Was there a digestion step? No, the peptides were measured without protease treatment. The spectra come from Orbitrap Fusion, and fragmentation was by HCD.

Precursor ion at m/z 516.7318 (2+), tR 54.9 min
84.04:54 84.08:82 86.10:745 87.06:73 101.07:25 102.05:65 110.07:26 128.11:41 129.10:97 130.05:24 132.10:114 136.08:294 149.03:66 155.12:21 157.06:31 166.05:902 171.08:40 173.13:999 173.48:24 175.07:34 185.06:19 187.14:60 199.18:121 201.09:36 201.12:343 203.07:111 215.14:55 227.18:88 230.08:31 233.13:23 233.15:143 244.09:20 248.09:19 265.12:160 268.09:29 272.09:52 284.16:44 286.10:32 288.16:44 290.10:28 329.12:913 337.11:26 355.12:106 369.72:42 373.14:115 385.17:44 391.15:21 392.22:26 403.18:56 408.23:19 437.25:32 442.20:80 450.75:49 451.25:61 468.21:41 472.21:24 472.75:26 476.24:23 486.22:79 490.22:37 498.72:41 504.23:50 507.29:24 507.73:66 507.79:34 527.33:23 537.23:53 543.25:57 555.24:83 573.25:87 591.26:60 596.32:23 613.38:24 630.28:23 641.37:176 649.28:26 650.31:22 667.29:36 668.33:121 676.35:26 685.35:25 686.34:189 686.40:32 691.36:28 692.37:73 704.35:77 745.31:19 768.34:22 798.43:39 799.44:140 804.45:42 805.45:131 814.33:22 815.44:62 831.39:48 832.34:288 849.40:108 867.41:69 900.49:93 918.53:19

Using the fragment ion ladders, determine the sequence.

The precursor, m/z 516.7318 with charge state 2+, has neutral mass 1031.449 Da.

y ladder from the C-terminus, baseline water + proton = 19.018:
y1 166.05: +147.03 = M(+15.99)
y2 329.12: +163.07 = Y
y3 442.20: +113.08 = L/I
y4 543.25: +101.05 = T
y5 630.28: +87.03 = S
y6 745.31: +115.03 = D
y7 832.34: +87.03 = S
Spacing between the final y ion and MH+: 200.12 = maybe L/I + S, or T + V; order not shown

b ions in order from the N-terminus, measured from a proton (1.007):
b2 201.12: +200.11 = maybe L/I + S, or T + V; order not shown
b3 288.16: +87.04 = S
b4 403.18: +115.02 = D
b5 490.22: +87.04 = S
b6 591.26: +101.04 = T
b7 704.35: +113.09 = L/I
b8 867.41: +163.06 = Y
From the last b ion to the whole peptide (MH+, less water): 147.04 = M(+15.99)

These singly charged ions give only part of the sequence: [200.11 Da]SDSTLYM(ox). Any L could be I.

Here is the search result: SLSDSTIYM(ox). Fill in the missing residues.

200.11 Da is SL, whose residues add up to 200.116.
Peptide mass: 1031.448 Da (calculated).

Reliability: firm
Fragment matches: immonium L/I at 86.10, y1-CH4SO at 102.05, immonium Y at 136.08, y1 at 166.05, a2 at 173.13, internal SD-CO at 175.07, internal SD-H2O at 185.06, internal TI-CO at 187.14, b2 at 201.12, internal SD at 203.07, internal TI at 215.14, y2-CH4SO at 265.12, internal SDS-H2O at 272.09, b3 at 288.16, internal SDS at 290.10, y2 at 329.12, b4-H2O at 385.17, internal SDST at 391.15, b4 at 403.18, y3 at 442.20, b5-H2O at 472.21, b5 at 490.22, prec-H2O^2+ at 507.73, y4 at 543.25, b6-H2O at 573.25, b6 at 591.26, y5 at 630.28, a7 at 676.35, b7-H2O at 686.34, b7 at 704.35, y6 at 745.31, y7-CH4SO at 768.34, y7-H2O at 814.33, y7 at 832.34, b8-H2O at 849.40, b8 at 867.41